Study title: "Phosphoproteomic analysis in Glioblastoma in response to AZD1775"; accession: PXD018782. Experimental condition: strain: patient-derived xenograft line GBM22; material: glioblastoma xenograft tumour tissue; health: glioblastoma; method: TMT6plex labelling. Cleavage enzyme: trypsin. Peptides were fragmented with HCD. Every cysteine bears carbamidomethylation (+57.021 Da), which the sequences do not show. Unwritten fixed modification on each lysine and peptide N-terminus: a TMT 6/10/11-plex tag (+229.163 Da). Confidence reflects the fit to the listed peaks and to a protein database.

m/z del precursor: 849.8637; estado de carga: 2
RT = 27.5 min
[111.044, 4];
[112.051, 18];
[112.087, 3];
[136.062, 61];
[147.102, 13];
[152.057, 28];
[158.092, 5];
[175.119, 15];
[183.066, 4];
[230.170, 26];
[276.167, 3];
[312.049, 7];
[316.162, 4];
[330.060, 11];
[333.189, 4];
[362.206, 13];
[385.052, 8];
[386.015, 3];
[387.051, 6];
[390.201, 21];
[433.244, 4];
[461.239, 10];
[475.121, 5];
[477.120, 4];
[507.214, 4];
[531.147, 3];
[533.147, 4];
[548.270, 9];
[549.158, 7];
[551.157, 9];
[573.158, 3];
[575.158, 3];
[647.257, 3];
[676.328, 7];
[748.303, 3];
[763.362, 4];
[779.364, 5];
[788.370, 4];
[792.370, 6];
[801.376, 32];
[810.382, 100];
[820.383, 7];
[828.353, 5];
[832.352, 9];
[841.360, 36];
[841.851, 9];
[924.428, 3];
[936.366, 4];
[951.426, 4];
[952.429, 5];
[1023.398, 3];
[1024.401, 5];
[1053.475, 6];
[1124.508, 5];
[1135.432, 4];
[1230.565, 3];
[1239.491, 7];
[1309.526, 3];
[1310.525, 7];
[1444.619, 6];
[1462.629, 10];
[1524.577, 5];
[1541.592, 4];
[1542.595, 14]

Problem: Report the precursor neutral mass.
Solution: 1697.713 Da, calculated as (m/z − 1.00728) × 2.

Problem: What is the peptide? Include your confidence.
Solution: CASQSGMTAY(ph)GTR
How sure: 98%

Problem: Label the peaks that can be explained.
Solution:
m/z 112.087: immonium R-NH3
m/z 158.092: y1-NH3
m/z 175.119: y1
m/z 230.170: intact tag
m/z 276.167: y2
m/z 316.162: y3-NH3
m/z 333.189: y3
m/z 362.206: a1
m/z 390.201: b1
m/z 433.244: a2
m/z 461.239: b2
m/z 548.270: b3
m/z 647.257: y5
m/z 676.328: b4
m/z 748.303: y6
m/z 763.362: b5
m/z 820.383: b6
m/z 936.366: y8
m/z 951.426: b7
m/z 952.429: b7 isotope
m/z 1023.398: y9
m/z 1309.526: y12

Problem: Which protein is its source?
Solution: Calponin-2 (CNN2, Q99439), residues 175 to 187.

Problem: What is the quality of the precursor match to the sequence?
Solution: By calculation the m/z is 849.8626, which means an error of +1.4 ppm.

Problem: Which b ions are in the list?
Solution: b1, b2, b3, b4, b5, b6 and b7.